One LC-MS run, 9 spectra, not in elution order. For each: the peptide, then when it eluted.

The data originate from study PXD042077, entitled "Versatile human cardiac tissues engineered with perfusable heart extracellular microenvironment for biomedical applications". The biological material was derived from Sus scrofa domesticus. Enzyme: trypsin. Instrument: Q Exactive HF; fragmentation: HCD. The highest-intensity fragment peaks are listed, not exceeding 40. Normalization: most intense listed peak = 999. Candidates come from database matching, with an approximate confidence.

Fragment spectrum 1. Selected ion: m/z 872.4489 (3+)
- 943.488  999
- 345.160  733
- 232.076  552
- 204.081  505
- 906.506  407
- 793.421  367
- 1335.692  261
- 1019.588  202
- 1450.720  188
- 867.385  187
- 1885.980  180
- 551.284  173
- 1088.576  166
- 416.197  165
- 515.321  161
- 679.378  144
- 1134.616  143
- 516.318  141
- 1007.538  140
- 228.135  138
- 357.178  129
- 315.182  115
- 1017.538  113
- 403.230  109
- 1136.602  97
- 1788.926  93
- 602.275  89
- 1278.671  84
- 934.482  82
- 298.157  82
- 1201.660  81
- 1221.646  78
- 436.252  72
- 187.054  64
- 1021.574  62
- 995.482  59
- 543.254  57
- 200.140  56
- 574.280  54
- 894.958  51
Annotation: y3 at 403.230, y4 at 516.318, y5 at 679.378, y6 at 793.421, y7 at 906.506, y8 at 1019.588, y9 at 1134.616, y10 at 1221.646, y11 at 1278.671, y12 at 1335.692, y13 at 1450.720, y16 at 1788.926, y16^2 at 894.958, y17 at 1885.980, y17^2 at 943.488, y18^2 at 1007.538, b2 at 232.076, b3 at 345.160, b4 at 416.197, b5 at 602.275, y17-H2O^2 at 934.482, b6-NH3^2 at 357.178, a2 at 204.081, a5 at 574.280, int. WK at 315.182, int. PPLQD at 551.284
Suggested sequence: C[+57.0215]ALAWKPPLQDGGSDIINYIVER (prob. 99%)
Likely co-fragmented peptide: NLEWIAGGTWTPSALK, 2+, precursor 872.46. Ions: b2 at 228.135, y5 at 515.321, b4 at 543.254, y10 at 1017.538, y11 at 1088.576, y12 at 1201.660
RT: 44.6 min

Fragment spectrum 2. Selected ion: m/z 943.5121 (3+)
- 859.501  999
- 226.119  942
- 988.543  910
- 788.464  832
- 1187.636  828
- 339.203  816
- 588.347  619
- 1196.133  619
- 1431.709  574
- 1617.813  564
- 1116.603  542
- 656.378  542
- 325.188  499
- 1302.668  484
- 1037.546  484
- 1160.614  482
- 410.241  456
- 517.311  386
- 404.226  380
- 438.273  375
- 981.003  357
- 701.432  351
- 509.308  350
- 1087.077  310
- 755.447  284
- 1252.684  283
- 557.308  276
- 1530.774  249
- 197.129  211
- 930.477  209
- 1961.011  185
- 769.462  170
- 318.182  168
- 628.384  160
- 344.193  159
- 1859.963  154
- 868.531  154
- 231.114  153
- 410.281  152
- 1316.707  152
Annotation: y3 at 404.226, y4 at 517.311, y5 at 588.347, y6 at 701.432, y7 at 788.464, y8 at 859.501, y9 at 988.543, y10 at 1116.603, y11 at 1187.636, y12 at 1302.668, y13 at 1431.709, y14 at 1530.774, y15 at 1617.813, y18 at 1859.963, y18^2 at 930.477, y19 at 1961.011, y19^2 at 981.003, y20^2 at 1037.546, y21^2 at 1087.077, y22^2 at 1160.614, y23^2 at 1196.133, y24^2 at 1252.684, y25^2 at 1316.707, b2 at 197.129, b3 at 325.188, b4 at 438.273, b5 at 509.308, b6 at 656.378, b7 at 755.447, b8 at 868.531, a6 at 628.384, int. PQ at 226.119, int. AFV at 318.182, int. PQI at 339.203, int. TGGK at 344.193, int. PQIA at 410.241, int. PQIAF at 557.308
Suggested sequence: VPQIAFVITGGKSVEDAQEASLALTQR (prob. 99%)
RT: 42.7 min

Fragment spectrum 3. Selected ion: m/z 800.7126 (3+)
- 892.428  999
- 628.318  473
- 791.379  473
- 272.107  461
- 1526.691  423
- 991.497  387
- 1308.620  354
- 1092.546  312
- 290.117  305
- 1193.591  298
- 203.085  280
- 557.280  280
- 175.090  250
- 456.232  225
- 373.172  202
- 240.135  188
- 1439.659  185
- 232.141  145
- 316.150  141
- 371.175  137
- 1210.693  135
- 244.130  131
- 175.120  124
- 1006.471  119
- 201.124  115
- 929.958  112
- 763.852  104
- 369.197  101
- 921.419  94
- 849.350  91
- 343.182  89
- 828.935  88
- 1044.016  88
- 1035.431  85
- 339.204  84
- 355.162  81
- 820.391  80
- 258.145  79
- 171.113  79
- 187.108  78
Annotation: y1 at 175.120, y2 at 232.141, y3 at 369.197, y4 at 456.232, y5 at 557.280, y6 at 628.318, y7 at 791.379, y8 at 892.428, y9 at 991.497, y10 at 1092.546, y11 at 1193.591, y12 at 1308.620, y13 at 1439.659, y14 at 1526.691, y14^2 at 763.852, y15^2 at 820.391, y17^2 at 921.419, y19^2 at 1006.471, b2 at 203.085, b3 at 290.117, b3-H2O at 272.107, b4-H2O at 371.175, a2 at 175.090, int. GL at 171.113, int. SV at 187.108, int. LS at 201.124, int. ASV-H2O at 240.135, int. SVG at 244.130, int. ASV at 258.145, int. LSD at 316.150, int. GLSD at 373.172
Suggested sequence: MASVGLSDISMDTTVTYATSHGR (prob. 99%)
RT: 39.0 min

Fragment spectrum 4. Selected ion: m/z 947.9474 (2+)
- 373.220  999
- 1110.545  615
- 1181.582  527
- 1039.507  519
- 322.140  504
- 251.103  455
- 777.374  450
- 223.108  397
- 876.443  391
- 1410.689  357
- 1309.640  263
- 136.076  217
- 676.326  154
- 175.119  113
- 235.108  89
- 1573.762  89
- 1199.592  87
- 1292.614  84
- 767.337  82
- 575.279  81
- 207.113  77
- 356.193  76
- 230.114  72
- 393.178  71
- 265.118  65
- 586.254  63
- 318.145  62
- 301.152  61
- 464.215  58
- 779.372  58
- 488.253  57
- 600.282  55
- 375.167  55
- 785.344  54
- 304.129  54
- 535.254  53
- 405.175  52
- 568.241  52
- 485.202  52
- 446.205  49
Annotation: y1 at 175.119, y3 at 373.220, y5 at 575.279, y6 at 676.326, y7 at 777.374, y8 at 876.443, y9 at 1039.507, y10 at 1110.545, y11 at 1181.582, y12 at 1309.640, y13 at 1410.689, y14 at 1573.762, b2 at 251.103, b3 at 322.140, b4 at 485.202, b5 at 586.254, b7 at 785.344, y3-NH3 at 356.193, y12-NH3 at 1292.614, b3-H2O at 304.129, b5-H2O at 568.241, b7-H2O at 767.337, a2 at 223.108, int. YA-CO at 207.113, int. TQ at 230.114, int. YA at 235.108, int. YT at 265.118, int. TQA at 301.152, int. YTQ-H2O at 375.167, int. YTQ at 393.178, int. AYTQ at 464.215, Imm-Y at 136.076
Suggested sequence: SYAYTQAAYVTTSDPTR (prob. 99%)
RT: 35.2 min

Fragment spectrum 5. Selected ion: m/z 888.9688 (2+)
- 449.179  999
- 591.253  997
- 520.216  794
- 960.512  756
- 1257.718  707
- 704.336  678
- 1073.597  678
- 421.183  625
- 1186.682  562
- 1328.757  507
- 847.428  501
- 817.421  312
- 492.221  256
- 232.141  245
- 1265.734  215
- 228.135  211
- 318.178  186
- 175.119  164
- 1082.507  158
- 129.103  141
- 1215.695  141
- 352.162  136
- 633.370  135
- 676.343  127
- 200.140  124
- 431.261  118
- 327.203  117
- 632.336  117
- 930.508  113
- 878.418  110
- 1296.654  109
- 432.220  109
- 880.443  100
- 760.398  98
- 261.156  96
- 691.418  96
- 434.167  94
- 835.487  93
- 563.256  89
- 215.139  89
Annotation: y1 at 175.119, y2 at 232.141, y4 at 432.220, y6 at 632.336, y7 at 760.398, y8 at 847.428, y9 at 960.512, y10 at 1073.597, y11 at 1186.682, y12 at 1257.718, y13 at 1328.757, b4 at 449.179, b5 at 520.216, b6 at 591.253, b7 at 704.336, b8 at 817.421, b9 at 930.508, a4 at 421.183, a5 at 492.221, a6 at 563.256, a7 at 676.343
Suggested sequence: [-17.0265]-QEAHAALILSQSLAEGR (prob. 99%)
RT: 41.3 min

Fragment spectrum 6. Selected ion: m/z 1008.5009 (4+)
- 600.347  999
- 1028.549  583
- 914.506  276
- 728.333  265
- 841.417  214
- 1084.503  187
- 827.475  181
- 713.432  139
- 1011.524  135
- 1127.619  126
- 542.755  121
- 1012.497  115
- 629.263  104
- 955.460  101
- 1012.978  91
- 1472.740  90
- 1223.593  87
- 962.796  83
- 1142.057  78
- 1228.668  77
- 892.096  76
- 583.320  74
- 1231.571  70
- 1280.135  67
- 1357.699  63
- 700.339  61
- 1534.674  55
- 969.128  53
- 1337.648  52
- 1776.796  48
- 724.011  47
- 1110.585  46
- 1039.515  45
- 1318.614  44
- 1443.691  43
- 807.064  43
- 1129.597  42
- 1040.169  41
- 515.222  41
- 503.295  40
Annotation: y4 at 503.295, y5 at 600.347, y6 at 713.432, y7 at 827.475, y8 at 914.506, y9 at 1028.549, y10 at 1127.619, y11 at 1228.668, y12 at 1357.699, y13 at 1472.740, b4 at 515.222, b5 at 629.263, b6 at 728.333, b7 at 841.417, b8 at 955.460, b9 at 1084.503, b9^2 at 542.755, b10 at 1231.571, b11 at 1318.614, b13 at 1534.674, b15 at 1776.796, b18^3 at 724.011, b19^2 at 1142.057, b20^2 at 1223.593, b21^2 at 1280.135, b22^2 at 1337.648, b22^3 at 892.096, y5-NH3 at 583.320, y9-NH3 at 1011.524, y10-NH3 at 1110.585, b17-NH3^2 at 1012.978, b24-H2O^2 at 1443.691, a6 at 700.339
Suggested sequence: RDNENVINEFSSELEKHQLYIDETVNSNIPTNLR (prob. 99%)
RT: 43.3 min

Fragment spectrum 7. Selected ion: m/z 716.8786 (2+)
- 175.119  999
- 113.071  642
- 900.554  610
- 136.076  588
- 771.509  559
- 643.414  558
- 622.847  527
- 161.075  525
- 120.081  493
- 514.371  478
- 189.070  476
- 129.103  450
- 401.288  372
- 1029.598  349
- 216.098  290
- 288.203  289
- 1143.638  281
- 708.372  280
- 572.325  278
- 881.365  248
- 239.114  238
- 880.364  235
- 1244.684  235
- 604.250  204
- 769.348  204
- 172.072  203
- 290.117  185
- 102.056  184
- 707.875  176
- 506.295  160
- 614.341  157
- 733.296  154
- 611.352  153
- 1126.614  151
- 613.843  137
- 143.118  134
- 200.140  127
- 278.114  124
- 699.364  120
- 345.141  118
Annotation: y1 at 175.119, y2 at 288.203, y3 at 401.288, y4 at 514.371, y5 at 643.414, y6 at 771.509, y7 at 900.554, y8 at 1029.598, y9 at 1143.638, y9^2 at 572.325, y10 at 1244.684, y10^2 at 622.847, b2 at 189.070, b3 at 290.117, y8-H2O^2 at 506.295, y9-NH3 at 1126.614, y10-H2O^2 at 613.843, a2 at 161.075, precursor-H2O^2 at 707.875, int. TN at 216.098, int. TNE at 345.141, Imm-E at 102.056, y10-H2O^2+i at 614.341, precursor-H2O^2+i at 708.372
Suggested sequence: GMTNEEKEILIR (prob. 99%)
RT: 32.4 min

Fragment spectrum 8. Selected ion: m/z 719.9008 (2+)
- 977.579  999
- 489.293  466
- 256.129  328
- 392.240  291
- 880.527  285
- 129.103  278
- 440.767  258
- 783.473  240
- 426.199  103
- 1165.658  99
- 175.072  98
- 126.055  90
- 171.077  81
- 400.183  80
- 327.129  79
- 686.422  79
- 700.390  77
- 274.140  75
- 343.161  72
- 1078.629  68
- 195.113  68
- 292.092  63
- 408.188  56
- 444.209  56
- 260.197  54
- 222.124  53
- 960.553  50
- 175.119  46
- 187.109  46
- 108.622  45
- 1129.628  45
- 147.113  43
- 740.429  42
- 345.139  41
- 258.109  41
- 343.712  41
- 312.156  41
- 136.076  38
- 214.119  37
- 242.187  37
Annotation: y1 at 175.119, y6 at 686.422, y7 at 783.473, y7^2 at 392.240, y8 at 880.527, y8^2 at 440.767, y9 at 977.579, y9^2 at 489.293, y10 at 1078.629, y11 at 1165.658, b2 at 175.072, b3 at 274.140, y9-NH3 at 960.553, b3-H2O at 256.129, b4-H2O at 343.161, b5-H2O at 444.209, int. SV at 187.109, int. PP at 195.113
Suggested sequence: SSVSTPPPPISLTR (prob. 99%)
RT: 36.0 min

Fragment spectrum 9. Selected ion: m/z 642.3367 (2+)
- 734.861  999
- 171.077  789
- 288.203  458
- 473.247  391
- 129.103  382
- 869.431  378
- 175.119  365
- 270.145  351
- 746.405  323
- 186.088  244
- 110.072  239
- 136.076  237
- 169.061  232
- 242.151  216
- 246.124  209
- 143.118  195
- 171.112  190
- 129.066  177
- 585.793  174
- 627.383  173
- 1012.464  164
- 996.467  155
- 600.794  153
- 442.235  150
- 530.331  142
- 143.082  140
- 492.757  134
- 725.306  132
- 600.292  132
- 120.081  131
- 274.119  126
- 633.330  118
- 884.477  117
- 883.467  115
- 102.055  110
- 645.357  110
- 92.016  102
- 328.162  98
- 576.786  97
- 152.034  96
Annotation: y1 at 175.119, y2 at 288.203, y4 at 530.331, y5 at 645.357, y6 at 746.405, y7 at 883.467, y7^2 at 442.235, y8^2 at 492.757, y10^2 at 585.793, b2 at 171.112, b9 at 996.467, y10-H2O^2 at 576.786, a2 at 143.118, precursor-H2O^2 at 633.330, Imm-E at 102.055, Imm-H at 110.072, y7+i at 884.477
Suggested sequence: IGETHTDIELR (prob. 99%)
RT: 31.0 min